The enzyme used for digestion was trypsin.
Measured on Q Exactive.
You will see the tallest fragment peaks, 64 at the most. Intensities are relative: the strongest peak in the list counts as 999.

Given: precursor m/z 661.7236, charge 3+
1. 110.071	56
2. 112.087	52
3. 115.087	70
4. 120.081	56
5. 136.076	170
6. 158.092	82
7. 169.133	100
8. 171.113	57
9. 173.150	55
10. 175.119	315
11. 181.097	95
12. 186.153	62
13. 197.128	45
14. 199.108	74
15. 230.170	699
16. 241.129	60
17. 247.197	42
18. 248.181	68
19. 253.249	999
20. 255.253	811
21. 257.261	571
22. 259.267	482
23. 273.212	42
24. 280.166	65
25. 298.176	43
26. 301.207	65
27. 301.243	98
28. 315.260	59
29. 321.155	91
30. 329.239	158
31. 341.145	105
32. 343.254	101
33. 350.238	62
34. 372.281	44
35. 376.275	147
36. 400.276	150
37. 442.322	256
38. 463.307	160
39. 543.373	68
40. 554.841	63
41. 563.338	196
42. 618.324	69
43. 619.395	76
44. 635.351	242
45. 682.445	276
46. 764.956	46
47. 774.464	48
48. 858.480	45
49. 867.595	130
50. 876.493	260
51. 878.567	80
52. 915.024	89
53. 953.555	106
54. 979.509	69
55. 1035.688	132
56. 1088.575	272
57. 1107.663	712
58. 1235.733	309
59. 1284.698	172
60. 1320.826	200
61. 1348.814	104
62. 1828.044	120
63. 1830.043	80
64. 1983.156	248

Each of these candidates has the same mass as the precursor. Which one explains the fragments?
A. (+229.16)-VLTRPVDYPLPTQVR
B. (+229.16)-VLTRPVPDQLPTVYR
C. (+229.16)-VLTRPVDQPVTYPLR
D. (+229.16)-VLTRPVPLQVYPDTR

The answer is B, (+229.16)-VLTRPVPDQLPTVYR. Count the b and y ions that match: 7 for A, 12 for B, 8 for C and 7 for D.

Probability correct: 0.99
Fragment matches: 175.12 = y1+, 635.35 = y5+, 876.49 = y7+, 1088.58 = y9+, 1284.70 = y11+, 329.24 = b1+, 442.32 = b2+, 543.37 = b3+, 350.24 = b4++, 1107.66 = b8+, 1235.73 = b9+, 1348.81 = b10+, 158.09 = y1-NH3+, 321.16 = y2-NH3+, 618.32 = y5-NH3+, 858.48 = y7-H2O+, 682.45 = b4-NH3+, 878.57 = b6-NH3+, 764.96 = b12-H2O++, 301.24 = a1+, 1320.83 = a10+, 1983.16 = prec+, 280.17 = int. PTV-H2O, 298.18 = int. PTV, 341.15 = int. PDQ, 112.09 = immonium R-NH3, 136.08 = immonium Y, 230.17 = cleaved tag